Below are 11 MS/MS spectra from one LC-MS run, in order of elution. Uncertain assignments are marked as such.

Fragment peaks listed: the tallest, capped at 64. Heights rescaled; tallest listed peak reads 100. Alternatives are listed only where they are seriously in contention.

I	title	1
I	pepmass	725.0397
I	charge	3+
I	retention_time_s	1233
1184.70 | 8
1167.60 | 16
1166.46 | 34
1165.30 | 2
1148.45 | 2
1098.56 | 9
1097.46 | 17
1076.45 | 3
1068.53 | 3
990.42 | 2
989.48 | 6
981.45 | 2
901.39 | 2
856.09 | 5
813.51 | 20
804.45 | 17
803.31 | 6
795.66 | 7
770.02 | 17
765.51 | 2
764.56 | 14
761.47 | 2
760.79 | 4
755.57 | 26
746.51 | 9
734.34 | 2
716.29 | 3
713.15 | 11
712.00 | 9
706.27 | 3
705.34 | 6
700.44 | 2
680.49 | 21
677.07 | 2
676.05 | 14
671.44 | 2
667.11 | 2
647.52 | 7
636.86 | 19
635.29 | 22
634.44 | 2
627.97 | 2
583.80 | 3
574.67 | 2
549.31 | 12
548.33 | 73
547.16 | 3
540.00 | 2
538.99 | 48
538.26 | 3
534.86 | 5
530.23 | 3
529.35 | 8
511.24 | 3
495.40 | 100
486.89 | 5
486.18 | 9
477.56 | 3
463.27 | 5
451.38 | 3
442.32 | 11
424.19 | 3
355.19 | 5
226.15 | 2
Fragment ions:
451.38,y1
548.33,y2
635.29,y3
989.48,y6
495.40,y6²⁺
1076.45,y7
538.99,y7²⁺
636.86,y9²⁺
856.09,y13²⁺
463.27,b2
647.52,b4
734.34,b5
901.39,b6
1097.46,b8
1184.70,b9
705.34,b11²⁺
770.02,b12²⁺
813.51,b13²⁺
746.51,y4-H2O
671.44,y10-H3PO4²⁺
803.31,b6-H3PO4
1166.46,b9-H2O
583.80,b9-H2O²⁺
804.45,b13-H2O²⁺
764.56,y4 or b13-H3PO4²⁺
990.42,y6 iso1
1098.56,b8 iso1
1167.60,b9-H2O iso1
Possible identities:
  [TMTpro]-GTPSSS[Phospho]PVSPQESPK[TMTpro] 0.95
Modifications: a TMTpro tag on the N-terminus, phosphorylation on S6 and a TMTpro tag on K15
Chemical formula: C78[13C]14H152N19[15N]4O34P
Error: +0.5 ppm
Bond coverage: 10 of 14
Residues whose order the peaks leave open: G1-T2, P3-S4, P7-V8, P10-Q11

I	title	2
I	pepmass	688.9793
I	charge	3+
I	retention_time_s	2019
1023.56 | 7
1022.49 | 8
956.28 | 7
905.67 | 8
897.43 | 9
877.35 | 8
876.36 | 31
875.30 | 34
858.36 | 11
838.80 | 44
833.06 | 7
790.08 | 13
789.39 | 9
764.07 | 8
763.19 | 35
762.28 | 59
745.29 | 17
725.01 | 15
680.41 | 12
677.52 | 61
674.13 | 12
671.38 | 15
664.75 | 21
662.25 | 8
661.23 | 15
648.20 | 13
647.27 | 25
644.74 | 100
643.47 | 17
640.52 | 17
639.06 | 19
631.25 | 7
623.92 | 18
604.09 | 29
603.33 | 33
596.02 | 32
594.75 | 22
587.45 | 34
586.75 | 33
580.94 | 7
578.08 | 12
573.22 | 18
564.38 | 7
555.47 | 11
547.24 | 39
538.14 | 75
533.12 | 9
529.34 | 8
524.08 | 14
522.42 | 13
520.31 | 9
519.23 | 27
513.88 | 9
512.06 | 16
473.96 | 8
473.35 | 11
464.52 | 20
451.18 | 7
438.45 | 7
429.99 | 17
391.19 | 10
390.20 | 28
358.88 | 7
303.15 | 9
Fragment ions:
303.15,y2
390.20,y3
519.23,y4
647.27,y5
762.28,y6
875.30,y7
438.45,y7²⁺
1022.49,y8
512.06,y8²⁺
555.47,y9²⁺
745.29,b4
956.28,b6
522.42,b7²⁺
596.02,b8²⁺
838.80,b12²⁺
473.35,b7-H3PO4²⁺
586.75,b8-H2O²⁺
643.47,b9-H2O²⁺
725.01,b11-H3PO4²⁺
789.39,b12-H3PO4²⁺
833.06,b13-H3PO4²⁺
603.33,b9-H3PO4²⁺ or y10-H2O²⁺
661.23,y11²⁺ or b10-H3PO4²⁺
858.36,b6-H3PO4 or y7-NH3
391.19,y3 iso1
520.31,y4 iso1
648.20,y5 iso1
763.19,y6 iso1
1023.56,y8 iso1
Possible identities:
  [TMTpro]-GSES[Phospho]PNSFLDQESQR 0.75
  [TMTpro]-GS[Phospho]ESPNSFLDQESQR 0.10
  [TMTpro]-GSESPNS[Phospho]FLDQESQR 0.10
Localization is not certain.

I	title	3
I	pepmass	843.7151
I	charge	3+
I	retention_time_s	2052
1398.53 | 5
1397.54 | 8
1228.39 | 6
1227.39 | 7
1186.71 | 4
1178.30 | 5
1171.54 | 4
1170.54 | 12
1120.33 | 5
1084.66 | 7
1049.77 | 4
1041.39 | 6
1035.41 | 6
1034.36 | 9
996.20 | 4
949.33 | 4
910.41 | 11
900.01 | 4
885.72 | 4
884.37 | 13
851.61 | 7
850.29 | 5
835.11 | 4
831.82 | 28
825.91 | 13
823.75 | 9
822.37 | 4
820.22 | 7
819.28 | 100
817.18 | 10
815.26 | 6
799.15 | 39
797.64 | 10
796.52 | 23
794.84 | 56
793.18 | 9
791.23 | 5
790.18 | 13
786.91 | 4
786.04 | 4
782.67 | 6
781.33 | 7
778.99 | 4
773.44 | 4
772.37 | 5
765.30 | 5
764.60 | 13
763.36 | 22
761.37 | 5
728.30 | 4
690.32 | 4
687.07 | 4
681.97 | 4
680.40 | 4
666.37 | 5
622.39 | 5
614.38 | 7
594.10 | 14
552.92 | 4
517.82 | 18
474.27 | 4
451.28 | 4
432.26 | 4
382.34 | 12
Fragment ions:
432.26,y4
666.37,y6
763.36,y7
382.34,y7²⁺
1034.36,y10
517.82,y10²⁺
680.40,y13²⁺
781.33,b4
910.41,b5
1041.39,b6
1170.54,b7
1227.39,b8
761.37,y15-H3PO4²⁺
825.91,y16-H3PO4²⁺
1397.54,b10-H3PO4
831.82,b12-H2O²⁺ or b12-NH3²⁺
1035.41,y10 iso1
1171.54,b7 iso1
1228.39,b8 iso1
1398.53,b10-H3PO4 iso1
Possible identities:
  [TMTpro]-EAFEEMEGTS[Phospho]PSSPPHSVAR 0.85
  [TMTpro]-EAFEEMEGT[Phospho]SPSSPPHSVAR 0.10
Localization is not certain.
Modifications: a TMTpro tag on the N-terminus and phosphorylation on S10
Chemical formula: C98[13C]7H163N26[15N]2O40PS
Error: +0.8 ppm
Bond coverage: 9 of 19
Residues whose order the peaks leave open: E1-E4, T9-S10, P11-S13, P15-H16, S17-R20

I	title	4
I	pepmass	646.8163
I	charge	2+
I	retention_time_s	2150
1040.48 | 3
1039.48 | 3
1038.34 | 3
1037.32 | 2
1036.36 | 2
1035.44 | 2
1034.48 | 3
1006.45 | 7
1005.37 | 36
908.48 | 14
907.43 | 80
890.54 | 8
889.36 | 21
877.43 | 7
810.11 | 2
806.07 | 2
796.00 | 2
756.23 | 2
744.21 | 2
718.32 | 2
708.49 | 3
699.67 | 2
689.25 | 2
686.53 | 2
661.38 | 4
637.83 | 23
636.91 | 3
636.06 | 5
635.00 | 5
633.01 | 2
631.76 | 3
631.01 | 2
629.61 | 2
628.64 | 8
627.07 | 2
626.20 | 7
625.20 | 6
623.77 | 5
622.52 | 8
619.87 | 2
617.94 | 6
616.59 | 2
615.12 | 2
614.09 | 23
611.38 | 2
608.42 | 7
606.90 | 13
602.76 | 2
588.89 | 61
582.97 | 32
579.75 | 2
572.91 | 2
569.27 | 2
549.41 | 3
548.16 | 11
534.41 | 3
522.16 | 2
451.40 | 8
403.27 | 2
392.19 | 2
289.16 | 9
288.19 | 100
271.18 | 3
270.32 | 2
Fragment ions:
288.19,y2
403.27,y3
534.41,y4
392.19,b1
1005.37,b6
271.18,y2-NH3
548.16,b3-H3PO4
661.38,b4-H3PO4
907.43,b6-H3PO4
637.83,parent-H2O²⁺
908.48,b6-H3PO4 iso1
1006.45,b6 iso1
Possible identities:
  [TMTpro]-SSS[Phospho]LMDIR 0.60
  [TMTpro]-SS[Phospho]SLMDIR 0.35
Localization is not certain.

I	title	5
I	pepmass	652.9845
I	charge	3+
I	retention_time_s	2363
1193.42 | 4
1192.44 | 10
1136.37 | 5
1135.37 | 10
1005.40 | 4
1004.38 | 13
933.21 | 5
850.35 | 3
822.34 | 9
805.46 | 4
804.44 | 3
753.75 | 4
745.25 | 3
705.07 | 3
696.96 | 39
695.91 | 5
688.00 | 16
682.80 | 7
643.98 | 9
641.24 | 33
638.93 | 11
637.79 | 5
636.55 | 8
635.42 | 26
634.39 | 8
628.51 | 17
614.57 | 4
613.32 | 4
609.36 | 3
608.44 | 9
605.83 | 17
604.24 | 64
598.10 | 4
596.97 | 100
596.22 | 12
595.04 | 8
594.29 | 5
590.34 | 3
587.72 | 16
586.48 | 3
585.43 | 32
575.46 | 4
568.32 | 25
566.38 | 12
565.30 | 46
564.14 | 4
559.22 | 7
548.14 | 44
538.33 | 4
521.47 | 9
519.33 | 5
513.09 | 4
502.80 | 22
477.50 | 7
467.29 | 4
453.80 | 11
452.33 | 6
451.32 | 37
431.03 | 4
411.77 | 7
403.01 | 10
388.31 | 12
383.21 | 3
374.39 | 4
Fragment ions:
451.32,y1
565.30,y2
383.21,y4²⁺
822.34,y5
411.77,y5²⁺
477.50,y6²⁺
1004.38,b6
502.80,b6²⁺
1135.37,b7
568.32,b7²⁺
1192.44,b8
596.97,b8²⁺
696.96,b10²⁺
753.75,b11²⁺
634.39,y3-H2O
804.44,y5-H2O
805.46,y5-NH3
453.80,b6-H3PO4²⁺
519.33,b7-H3PO4²⁺
559.22,b7-H2O²⁺
548.14,b8-H3PO4²⁺
587.72,b8-H2O²⁺
604.24,b9-H3PO4²⁺
688.00,b10-H2O²⁺
452.33,y1 iso1
566.38,y2 iso1
1005.40,b6 iso1
1136.37,b7 iso1
1193.42,b8 iso1
Possible identities:
  [TMTpro]-S[Phospho]QSMDAMGLSNK[TMTpro] 0.55
  [TMTpro]-SQS[Phospho]MDAMGLSNK[TMTpro] 0.40
Localization is not certain.

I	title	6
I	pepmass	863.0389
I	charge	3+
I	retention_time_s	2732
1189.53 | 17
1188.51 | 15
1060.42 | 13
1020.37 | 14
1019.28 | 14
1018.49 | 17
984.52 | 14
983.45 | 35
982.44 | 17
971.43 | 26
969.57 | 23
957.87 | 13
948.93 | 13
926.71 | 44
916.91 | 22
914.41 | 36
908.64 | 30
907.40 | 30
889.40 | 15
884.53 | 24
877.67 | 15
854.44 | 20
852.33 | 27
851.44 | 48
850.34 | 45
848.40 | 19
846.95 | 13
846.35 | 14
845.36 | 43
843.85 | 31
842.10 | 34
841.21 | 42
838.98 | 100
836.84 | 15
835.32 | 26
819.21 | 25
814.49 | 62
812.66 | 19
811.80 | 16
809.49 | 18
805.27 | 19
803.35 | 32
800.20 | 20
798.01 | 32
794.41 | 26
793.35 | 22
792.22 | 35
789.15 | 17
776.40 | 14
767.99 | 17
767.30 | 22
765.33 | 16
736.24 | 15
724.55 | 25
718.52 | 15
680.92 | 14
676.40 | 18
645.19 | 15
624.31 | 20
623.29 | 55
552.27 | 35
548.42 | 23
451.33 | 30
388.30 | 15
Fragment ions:
451.33,y3
552.27,y4
623.29,y5
736.24,y6
793.35,y7
850.34,y8
907.40,y9
1020.37,y18²⁺
548.42,b2
1060.42,b6
1188.51,b7
767.30,b10²⁺
841.21,b11²⁺
926.71,b14²⁺
1018.49,b16²⁺
776.40,y7-NH3
971.43,y18-H3PO4²⁺
718.52,b10-H3PO4²⁺
877.67,b14-H3PO4²⁺
969.57,b16-H3PO4²⁺
624.31,y5 iso1
Possible identities:
  [TMTpro]-GWS[Phospho]ESEQSEEFGGGIATM[Oxidation]ER 0.45
  [TMTpro]-GWSES[Phospho]EQSEEFGGGIATM[Oxidation]ER 0.35
  [TMTpro]-GWSESEQS[Phospho]EEFGGGIATM[Oxidation]ER 0.15
Localization is not certain.

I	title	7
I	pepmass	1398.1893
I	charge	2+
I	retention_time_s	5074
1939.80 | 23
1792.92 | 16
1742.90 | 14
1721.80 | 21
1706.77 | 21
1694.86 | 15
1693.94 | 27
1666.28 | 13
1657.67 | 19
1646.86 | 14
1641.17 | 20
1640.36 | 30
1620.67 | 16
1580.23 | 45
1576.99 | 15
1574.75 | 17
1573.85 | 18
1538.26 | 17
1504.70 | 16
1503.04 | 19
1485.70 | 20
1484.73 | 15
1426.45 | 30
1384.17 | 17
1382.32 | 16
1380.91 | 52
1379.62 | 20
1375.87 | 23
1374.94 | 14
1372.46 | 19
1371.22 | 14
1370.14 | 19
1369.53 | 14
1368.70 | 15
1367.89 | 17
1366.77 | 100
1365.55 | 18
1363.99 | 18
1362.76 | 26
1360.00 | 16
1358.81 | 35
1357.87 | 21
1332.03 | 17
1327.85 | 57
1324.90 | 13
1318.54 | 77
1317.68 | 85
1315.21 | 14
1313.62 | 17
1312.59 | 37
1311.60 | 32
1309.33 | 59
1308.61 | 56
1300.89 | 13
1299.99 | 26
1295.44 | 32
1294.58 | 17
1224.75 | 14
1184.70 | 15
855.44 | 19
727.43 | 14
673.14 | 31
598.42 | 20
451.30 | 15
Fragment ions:
451.30,y1
598.42,y2
727.43,y3
855.44,y4
1311.60,y8
1426.45,y9
1573.85,y10
1484.73,b10
1574.75,y10 iso1
Possible identities:
  [TMTpro]-ATS[Phospho]NVFAM[Oxidation]FDQSQIQEFK[TMTpro] 0.40
  [TMTpro]-AT[Phospho]SNVFAM[Oxidation]FDQSQIQEFK[TMTpro] 0.25
Localization is not certain.

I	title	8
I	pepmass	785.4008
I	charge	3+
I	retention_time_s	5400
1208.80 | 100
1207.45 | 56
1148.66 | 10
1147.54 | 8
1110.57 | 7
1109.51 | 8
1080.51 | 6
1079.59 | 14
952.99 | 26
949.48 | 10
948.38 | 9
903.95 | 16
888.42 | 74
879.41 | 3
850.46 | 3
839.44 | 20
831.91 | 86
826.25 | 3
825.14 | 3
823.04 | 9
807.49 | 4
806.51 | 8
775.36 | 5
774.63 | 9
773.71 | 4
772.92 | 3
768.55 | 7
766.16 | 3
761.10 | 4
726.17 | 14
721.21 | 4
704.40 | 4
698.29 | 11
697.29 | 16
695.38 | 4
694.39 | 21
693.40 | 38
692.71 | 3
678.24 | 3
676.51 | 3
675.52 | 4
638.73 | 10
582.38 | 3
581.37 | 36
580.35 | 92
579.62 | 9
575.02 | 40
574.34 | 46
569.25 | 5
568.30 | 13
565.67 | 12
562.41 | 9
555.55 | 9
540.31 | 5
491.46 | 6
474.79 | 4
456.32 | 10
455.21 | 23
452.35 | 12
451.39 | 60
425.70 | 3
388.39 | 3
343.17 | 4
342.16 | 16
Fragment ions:
451.39,y1
580.35,y2
693.40,y3
806.51,y4
1147.54,y7
638.73,y8²⁺
768.55,y10²⁺
948.38,b5
1079.59,b6
1207.45,b7
774.63,b10²⁺
562.41,y2-H2O
675.52,y3-H2O
850.46,b5-H3PO4
1109.51,b7-H3PO4
555.55,b7-H3PO4²⁺
726.17,b10-H3PO4²⁺
574.34,y7²⁺ or b3-H3PO4
452.35,y1 iso1
581.37,y2 iso1
694.39,y3 iso1
807.49,y4 iso1
1080.51,b6 iso1
1110.57,b7-H3PO4 iso1
Possible identities:
  [TMTpro]-SLS[Phospho]FEMQPDELLEK[TMTpro] 0.75
  [TMTpro]-S[Phospho]LSFEMQPDELLEK[TMTpro] 0.25
Localization is not certain.

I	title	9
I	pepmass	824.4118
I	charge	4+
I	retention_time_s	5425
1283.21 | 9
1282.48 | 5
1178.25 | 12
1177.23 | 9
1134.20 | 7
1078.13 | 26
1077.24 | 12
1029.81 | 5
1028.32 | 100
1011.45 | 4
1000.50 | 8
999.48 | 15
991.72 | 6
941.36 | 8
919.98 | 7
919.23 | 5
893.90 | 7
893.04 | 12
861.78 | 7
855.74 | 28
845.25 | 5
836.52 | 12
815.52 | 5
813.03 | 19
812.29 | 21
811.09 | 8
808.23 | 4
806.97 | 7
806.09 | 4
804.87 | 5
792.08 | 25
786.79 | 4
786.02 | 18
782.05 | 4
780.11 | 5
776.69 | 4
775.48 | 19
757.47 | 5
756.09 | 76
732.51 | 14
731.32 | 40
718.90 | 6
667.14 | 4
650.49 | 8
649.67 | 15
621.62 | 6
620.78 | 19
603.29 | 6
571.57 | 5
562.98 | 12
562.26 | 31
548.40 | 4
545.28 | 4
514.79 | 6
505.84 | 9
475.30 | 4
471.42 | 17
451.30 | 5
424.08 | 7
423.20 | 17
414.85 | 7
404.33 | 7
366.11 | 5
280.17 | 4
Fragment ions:
756.09,y12²⁺
812.29,y13²⁺
1028.32,y17²⁺
1077.24,y18²⁺
1134.20,y19²⁺
855.74,y22³⁺
404.33,b1
475.30,b2
603.29,b3
731.32,b4
836.52,b13²⁺
893.04,b14²⁺
649.67,b10²⁺ or y10²⁺
732.51,b4 iso1
Possible identities:
  [TMTpro]-VAQQPLSLVGC[Carbamidomethyl]DVLPDPSPDHLYS[Phospho]FR 0.60
  [TMTpro]-VAQQPLSLVGC[Carbamidomethyl]DVLPDPSPDHLY[Phospho]SFR 0.25
  [TMTpro]-VAQQPLSLVGC[Carbamidomethyl]DVLPDPS[Phospho]PDHLYSFR 0.15
Localization is not certain.

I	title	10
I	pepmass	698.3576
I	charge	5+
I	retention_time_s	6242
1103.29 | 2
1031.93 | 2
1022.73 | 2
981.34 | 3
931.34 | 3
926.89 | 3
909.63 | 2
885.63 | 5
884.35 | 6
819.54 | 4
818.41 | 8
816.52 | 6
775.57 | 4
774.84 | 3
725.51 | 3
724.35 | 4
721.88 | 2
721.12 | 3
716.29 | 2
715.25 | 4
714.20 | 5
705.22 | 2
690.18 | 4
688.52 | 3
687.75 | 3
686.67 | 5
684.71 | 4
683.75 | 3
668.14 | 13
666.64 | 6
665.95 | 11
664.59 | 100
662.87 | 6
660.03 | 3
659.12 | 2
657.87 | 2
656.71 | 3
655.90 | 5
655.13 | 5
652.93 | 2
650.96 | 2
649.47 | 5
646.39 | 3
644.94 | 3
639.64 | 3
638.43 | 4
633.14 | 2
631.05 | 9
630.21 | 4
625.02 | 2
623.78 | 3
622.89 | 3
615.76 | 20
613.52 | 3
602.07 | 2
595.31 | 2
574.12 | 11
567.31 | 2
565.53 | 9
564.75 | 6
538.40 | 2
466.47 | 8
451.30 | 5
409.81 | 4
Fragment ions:
451.30,y1
538.40,y2
664.59,y9²⁺
818.41,b5
466.47,b6²⁺
574.12,b8²⁺
668.14,b10²⁺
615.76,y8²⁺ or y9-H3PO4²⁺
819.54,b5 iso1
Possible identities:
  [TMTpro]-EAEALLQSMGLTTDSPIVPPPM[Oxidation]S[Phospho]PSSK[TMTpro] 0.80
  [TMTpro]-EAEALLQSMGLTTDSPIVPPPM[Oxidation]SPS[Phospho]SK[TMTpro] 0.05
Localization is not certain.

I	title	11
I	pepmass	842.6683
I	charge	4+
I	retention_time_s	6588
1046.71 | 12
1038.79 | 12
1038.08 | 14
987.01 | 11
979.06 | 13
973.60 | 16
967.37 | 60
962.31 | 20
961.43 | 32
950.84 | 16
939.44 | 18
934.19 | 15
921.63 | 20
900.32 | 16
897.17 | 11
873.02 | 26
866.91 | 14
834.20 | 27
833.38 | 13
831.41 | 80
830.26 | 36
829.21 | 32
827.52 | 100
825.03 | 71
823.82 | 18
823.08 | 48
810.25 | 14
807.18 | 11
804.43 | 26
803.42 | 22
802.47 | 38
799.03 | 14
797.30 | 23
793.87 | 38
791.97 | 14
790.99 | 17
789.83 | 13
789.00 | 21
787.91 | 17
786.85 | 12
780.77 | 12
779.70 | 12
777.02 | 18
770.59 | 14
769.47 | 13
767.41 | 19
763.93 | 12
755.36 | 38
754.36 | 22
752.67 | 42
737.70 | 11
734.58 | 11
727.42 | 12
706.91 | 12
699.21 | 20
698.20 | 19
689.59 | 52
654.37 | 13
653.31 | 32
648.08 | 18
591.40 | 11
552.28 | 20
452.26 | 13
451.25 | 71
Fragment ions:
451.25,y1
552.28,y2
653.31,y3
752.67,y4
921.63,y14²⁺
810.25,b5
939.44,b6
979.06,b15²⁺
987.01,y15²⁺ or b16-H3PO4²⁺
452.26,y1 iso1
654.37,y3 iso1
Possible identities:
  [TMTpro]-AAS[Phospho]PVEELLTMEDEGNSDMLVVTTK[TMTpro] 0.90
Modifications: a TMTpro tag on the N-terminus, phosphorylation on S3 and a TMTpro tag on K25
Chemical formula: C128[13C]14H238N29[15N]4O53PS2
Error: -0.9 ppm
Bond coverage: 8 of 24
Residues whose order the peaks leave open: A1-V5, E7-M11, E12-G15, N16-V21

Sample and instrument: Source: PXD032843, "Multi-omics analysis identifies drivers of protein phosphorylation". Material from Mus musculus was analysed. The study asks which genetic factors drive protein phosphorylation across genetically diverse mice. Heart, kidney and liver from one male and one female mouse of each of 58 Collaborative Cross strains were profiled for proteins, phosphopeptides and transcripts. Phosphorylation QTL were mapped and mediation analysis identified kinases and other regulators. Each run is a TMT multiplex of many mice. Sample details: strain: Collaborative Cross strains (mixed in multiplex); material: kidney; treatment: fasted 6 hours; extract: Fe-NTA phosphopeptide enrichment; multiplexed samples: male and female mice of 58 Collaborative Cross strains plus pooled reference. The peptides result from digestion with Lys-C. Precursor fragmentation: CID. Fragment masses are of low resolution, good to about 0.5 m/z.